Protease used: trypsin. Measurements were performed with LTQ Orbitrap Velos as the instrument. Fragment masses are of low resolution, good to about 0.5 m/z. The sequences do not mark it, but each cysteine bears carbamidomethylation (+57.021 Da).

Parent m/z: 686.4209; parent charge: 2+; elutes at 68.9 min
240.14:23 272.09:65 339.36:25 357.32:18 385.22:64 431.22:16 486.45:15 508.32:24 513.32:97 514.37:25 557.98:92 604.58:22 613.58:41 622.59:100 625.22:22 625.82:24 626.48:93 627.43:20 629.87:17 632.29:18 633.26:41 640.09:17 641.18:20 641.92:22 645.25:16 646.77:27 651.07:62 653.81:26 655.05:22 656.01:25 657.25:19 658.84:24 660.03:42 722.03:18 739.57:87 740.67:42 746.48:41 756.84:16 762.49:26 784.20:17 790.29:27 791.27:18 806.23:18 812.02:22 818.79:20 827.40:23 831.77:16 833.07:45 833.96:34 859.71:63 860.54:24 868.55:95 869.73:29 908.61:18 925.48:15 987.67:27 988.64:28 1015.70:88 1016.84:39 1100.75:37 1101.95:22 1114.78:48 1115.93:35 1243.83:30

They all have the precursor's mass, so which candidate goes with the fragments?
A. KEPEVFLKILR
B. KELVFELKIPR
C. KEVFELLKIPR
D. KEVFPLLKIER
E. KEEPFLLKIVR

The answer is C. b and y ion matches: 5 for A, 12 for B, 18 for C, 10 for D and 4 for E.

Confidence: firm
Matched peaks: b2-H2O at 240.14 | y2 at 272.09 | b3 at 357.32 | y3 at 385.22 | y8(2+) at 508.32 | y4 at 513.32 | y4 M+1 at 514.37 | y9(2+) at 557.98 | y10(2+) at 622.59 | y5 at 626.48 | y5 M+1 at 627.43 | b5 at 633.26 | y6 at 739.57 | y6 M+1 at 740.67 | b6 at 746.48 | y7 at 868.55 | y7 M+1 at 869.73 | b8 at 987.67 | y8 at 1015.70 | y8 M+1 at 1016.84 | b9 at 1100.75 | y9 at 1114.78 | y9 M+1 at 1115.93 | y10 at 1243.83